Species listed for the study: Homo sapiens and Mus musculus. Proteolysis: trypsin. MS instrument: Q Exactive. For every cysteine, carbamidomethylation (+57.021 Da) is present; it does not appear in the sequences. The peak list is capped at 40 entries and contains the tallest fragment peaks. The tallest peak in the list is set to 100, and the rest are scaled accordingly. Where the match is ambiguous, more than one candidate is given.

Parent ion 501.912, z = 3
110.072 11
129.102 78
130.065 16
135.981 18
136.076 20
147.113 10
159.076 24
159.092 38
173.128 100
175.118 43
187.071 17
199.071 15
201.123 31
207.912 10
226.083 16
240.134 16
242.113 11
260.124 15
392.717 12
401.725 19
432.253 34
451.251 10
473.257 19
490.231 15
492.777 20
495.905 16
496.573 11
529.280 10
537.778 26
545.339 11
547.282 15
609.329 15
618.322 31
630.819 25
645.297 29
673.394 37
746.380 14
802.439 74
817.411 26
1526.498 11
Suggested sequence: ENWEKAQADKER
Match confidence: very high, 99%
Molecular formula: C63H98N20O23
Calculated monoisotopic mass: 1502.7114 Da
Share of listed intensity explained: 31%
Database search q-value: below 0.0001
Protein's organism: Homo sapiens
Residues whose order the peaks leave open: E1-N2, K10-E11
Peak labels: {"175.118": "y1", "432.253": "y3", "547.282": "y4", "618.322": "y5", "746.380": "y6", "817.411": "y7", "473.257": "y8^2", "537.778": "y9^2", "630.819": "y10^2", "226.083": "b2-H2O", "495.905": "prec-H2O^3", "159.092": "immonium W"}